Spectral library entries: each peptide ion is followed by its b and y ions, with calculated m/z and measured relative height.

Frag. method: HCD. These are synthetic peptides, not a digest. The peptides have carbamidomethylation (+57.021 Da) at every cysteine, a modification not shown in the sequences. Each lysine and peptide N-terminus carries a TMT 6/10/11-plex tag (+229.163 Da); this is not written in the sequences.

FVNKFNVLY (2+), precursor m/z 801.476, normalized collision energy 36
182.0812  1 y1
295.1652  2 y2
377.2386  16 b1
474.3076  10 b4^2
476.3070  10 b2
547.8418  12 b5^2
590.3500  7 b3
604.8632  100 b6^2
654.3975  48 b7^2
710.9395  22 b8^2
947.6078  2 b4
1012.6029  2 y6
1094.6763  1 b5
1126.6458  5 y7
1208.7192  3 b6
1225.7142  4 y8

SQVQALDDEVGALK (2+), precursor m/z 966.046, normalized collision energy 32
317.2022  35 b1
376.2757  100 y1
445.2608  76 b2
489.3598  47 y2
544.3292  67 b3
560.3969  22 y3
617.4184  71 y4
672.3878  74 b4
716.4868  31 y5
743.4249  52 b5
845.5294  47 y6
856.5090  32 b6
960.5563  40 y7
971.5359  41 b7
1075.5833  27 y8
1086.5629  37 b8
1188.6674  21 y9
1215.6055  23 b9
1259.7045  24 y10
1314.6738  15 b10
1371.6953  13 b11
1387.7631  14 y11
1442.7324  13 b12
1486.8314  8 y12
1555.8165  9 b13
1614.8900  3 y13

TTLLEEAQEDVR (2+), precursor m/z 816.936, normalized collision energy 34
175.1190  14 y1
274.1874  100 y2
331.2179  11 b1
389.2143  5 y3
432.2656  10 b2
518.2569  1 y4
545.3496  14 b3
646.3155  2 y5
658.4337  13 b4
717.3526  9 y6
787.4763  15 b5
846.3952  7 y7
916.5189  14 b6
975.4378  6 y8
987.5560  7 b7
1088.5219  7 y9
1115.6146  4 b8
1201.6060  5 y10
1244.6571  4 b9
1302.6536  7 y11
1359.6841  22 b10
1458.7526  2 b11